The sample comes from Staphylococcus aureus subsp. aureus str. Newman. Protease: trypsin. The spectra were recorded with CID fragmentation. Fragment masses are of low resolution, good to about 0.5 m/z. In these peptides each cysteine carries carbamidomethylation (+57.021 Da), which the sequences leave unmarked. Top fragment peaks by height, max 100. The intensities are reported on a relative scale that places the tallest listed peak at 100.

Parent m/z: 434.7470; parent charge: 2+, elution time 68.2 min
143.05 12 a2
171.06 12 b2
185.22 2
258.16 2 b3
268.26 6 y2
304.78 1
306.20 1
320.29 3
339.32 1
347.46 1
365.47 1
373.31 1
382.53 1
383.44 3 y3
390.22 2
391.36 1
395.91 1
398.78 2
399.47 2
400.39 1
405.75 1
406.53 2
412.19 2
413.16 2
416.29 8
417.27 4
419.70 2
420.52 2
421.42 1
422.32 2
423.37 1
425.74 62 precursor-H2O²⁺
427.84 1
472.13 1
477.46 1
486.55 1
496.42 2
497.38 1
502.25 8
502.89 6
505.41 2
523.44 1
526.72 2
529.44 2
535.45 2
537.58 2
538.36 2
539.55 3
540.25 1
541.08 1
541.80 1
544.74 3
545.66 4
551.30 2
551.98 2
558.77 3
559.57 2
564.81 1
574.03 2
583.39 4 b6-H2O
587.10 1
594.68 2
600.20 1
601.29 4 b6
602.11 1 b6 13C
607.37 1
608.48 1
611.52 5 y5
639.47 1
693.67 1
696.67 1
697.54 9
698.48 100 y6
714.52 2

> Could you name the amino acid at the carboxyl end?
That is lysine (K).

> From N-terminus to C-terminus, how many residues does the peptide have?
Residues: 8.

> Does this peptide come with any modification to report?
Yes. Modification list: a heavy SILAC label on K8.

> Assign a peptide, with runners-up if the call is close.
GISDLDLK(+8)
Match confidence: firm, 99%

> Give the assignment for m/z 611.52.
The peak at m/z 611.52 comes from y5, that is, the last 5 residues (DLDLK), charge 1+.

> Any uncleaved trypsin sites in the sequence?
Missed sites: 0.